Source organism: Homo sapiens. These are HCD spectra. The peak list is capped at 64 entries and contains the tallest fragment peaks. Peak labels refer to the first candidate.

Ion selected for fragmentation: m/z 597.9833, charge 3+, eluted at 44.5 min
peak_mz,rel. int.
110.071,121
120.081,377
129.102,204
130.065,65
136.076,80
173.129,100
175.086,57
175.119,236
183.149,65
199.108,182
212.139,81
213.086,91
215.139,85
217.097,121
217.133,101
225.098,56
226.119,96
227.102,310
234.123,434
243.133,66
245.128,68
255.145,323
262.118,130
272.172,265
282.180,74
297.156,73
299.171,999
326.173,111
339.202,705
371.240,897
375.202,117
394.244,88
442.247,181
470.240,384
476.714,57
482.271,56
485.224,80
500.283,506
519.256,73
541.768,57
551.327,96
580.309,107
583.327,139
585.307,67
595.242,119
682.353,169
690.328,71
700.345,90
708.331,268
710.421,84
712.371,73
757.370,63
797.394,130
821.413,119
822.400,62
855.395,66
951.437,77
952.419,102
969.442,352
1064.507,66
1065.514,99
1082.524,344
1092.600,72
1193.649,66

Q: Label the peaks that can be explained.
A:
175.119  y1
272.172  y2
371.240  y3
500.283  y4
299.171  y5^2
710.421  y6
1092.600  y10
1193.649  y11
262.118  b2
375.202  b3
700.345  b6
757.370  b7
969.442  b9
485.224  b9^2
1082.524  b10
541.768  b10^2
255.145  y2-NH3
482.271  y4-H2O
580.309  y5-NH3
951.437  b9-H2O
952.419  b9-NH3
476.714  b9-NH3^2
1064.507  b10-H2O
234.123  a2
199.108  PE-CO internal
213.086  PD internal
225.098  SH internal
227.102  PE internal
326.173  PDL internal
110.071  immonium H
120.081  immonium F

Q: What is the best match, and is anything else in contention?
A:
#1 NFLSHTGPDLIPEVPR (very high, 99%)

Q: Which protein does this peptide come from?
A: G protein-coupled receptor kinase 6 (GRK6, P43250), residues 108 to 123.

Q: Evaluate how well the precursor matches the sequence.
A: Computed m/z 597.9845, giving -1.9 ppm error.